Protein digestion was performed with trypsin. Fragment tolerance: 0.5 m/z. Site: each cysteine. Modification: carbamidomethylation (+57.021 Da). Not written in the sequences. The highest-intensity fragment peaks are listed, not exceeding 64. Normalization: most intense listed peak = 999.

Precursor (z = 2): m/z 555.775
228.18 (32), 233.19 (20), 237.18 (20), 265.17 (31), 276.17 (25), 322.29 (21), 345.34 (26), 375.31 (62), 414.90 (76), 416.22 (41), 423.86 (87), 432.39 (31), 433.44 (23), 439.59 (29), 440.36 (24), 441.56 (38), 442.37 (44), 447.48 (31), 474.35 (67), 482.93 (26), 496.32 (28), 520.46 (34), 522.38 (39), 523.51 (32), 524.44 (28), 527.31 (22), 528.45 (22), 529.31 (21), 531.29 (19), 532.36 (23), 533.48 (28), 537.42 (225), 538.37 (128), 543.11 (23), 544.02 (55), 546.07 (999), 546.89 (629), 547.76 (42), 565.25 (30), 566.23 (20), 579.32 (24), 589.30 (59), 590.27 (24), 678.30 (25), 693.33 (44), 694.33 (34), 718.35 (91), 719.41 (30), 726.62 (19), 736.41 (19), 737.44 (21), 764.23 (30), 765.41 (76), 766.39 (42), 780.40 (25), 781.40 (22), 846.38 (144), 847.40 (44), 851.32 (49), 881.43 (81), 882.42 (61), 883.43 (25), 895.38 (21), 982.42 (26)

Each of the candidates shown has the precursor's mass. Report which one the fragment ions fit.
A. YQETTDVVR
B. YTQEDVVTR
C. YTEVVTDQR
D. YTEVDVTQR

Answer B: YTQEDVVTR. How many b and y ions does each candidate match? 4 for A, 11 for B, 5 for C and 4 for D.

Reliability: confident
Ion assignments:
- y2, 276.17
- y5, 589.30
- y6, 718.35
- y7, 846.38
- y7 2+, 423.86
- b2, 265.17
- b4, 522.38
- b6, 736.41
- a2, 237.18
- y5 M+1, 590.27
- y7 M+1, 847.40